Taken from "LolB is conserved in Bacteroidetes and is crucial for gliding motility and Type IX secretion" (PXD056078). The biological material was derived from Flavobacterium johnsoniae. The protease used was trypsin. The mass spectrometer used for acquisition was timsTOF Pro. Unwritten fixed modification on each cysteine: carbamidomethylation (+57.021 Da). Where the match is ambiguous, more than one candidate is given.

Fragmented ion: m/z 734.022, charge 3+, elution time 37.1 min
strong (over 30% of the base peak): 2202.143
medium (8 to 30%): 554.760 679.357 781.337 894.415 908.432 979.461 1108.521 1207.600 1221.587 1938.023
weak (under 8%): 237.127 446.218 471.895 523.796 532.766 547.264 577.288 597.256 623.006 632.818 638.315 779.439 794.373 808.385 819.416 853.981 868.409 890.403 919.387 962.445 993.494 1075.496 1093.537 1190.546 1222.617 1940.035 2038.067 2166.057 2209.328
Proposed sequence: KEESSGYIVDLANDGNGYIR
Assignment confidence: probable
Elemental formula: C94H146N26O35
Calculated mass: 2199.0444 Da
Share of listed intensity explained: 42%
Backbone bonds with an ion: 8 of 19
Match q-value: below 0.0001
Protein: TonB-dependent receptor (Fjoh_0545, A5FMJ2)
Organism: Flavobacterium johnsoniae
Observed mass: 2199.044 Da
Fragment assignments: y6 at 679.36; y7 +D at 794.37; y8 +N at 908.43; y9 +A at 979.46; b7 at 781.34; b8 +I at 894.42; b9 +V at 993.49; b10 +D at 1108.52; b10++ at 554.76; b11 +L at 1221.59; y8-H2O at 890.40; y9-NH3 at 962.45; y10-NH3 at 1075.50; y11-NH3 at 1190.55; b12-NH3++ at 638.32